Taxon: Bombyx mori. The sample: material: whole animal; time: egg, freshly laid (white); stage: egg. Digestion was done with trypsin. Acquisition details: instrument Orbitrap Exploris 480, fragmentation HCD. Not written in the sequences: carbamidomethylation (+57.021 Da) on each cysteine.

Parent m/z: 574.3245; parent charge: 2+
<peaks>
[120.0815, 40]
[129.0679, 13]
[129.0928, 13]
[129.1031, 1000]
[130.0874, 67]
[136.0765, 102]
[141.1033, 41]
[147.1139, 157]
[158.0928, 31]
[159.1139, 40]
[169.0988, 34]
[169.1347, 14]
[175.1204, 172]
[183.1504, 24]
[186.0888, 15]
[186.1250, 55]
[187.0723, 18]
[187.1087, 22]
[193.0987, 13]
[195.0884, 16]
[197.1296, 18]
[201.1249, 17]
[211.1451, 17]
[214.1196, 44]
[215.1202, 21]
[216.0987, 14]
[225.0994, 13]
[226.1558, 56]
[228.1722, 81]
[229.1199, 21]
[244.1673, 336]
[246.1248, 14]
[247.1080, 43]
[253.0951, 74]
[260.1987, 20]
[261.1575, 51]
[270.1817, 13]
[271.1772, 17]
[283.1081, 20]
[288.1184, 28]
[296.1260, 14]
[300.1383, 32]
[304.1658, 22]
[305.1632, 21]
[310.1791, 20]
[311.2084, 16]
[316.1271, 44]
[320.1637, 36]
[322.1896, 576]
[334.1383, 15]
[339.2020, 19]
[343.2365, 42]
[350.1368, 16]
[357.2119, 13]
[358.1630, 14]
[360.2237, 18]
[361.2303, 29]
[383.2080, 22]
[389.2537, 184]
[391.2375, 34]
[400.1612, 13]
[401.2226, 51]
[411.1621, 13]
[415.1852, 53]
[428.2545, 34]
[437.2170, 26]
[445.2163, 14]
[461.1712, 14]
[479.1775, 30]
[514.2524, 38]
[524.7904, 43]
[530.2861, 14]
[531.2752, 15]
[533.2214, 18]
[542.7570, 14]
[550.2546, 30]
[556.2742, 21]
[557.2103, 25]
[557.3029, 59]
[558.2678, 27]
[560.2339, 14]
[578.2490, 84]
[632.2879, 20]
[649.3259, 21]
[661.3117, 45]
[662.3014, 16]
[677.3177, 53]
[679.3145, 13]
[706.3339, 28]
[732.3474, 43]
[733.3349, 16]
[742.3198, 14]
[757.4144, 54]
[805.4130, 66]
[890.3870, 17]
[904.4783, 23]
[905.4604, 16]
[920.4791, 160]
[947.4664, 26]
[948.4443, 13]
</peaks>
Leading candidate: VKYGEEVVPK (almost certain)
Elemental formula: C53H86N12O16 | Monoisotopic mass: 1146.6285 Da | Backbone bonds with an ion: 6 of 9 | From protein: Angiotensin-converting enzyme (B9X255) | Protein positions: 251-260 | Organism: Bombyx mori | Precursor neutral mass: 1146.634 Da
Peak assignments: 147.1139 y1 | 244.1673 y2 | 343.2365 y3 | 757.4144 y7 | 920.4791 y8 | 524.7904 y9++ | 228.1722 b2 | 391.2375 b3 | 805.4130 b7 | 904.4783 b8 | 129.1031 y1-H2O | 130.0874 y1-NH3 | 226.1558 y2-H2O | 211.1451 b2-NH3 | 350.1368 internal YGE | 358.1630 internal EEV | 415.1852 internal GEEV | 479.1775 internal YGEE | 136.0765 Y immonium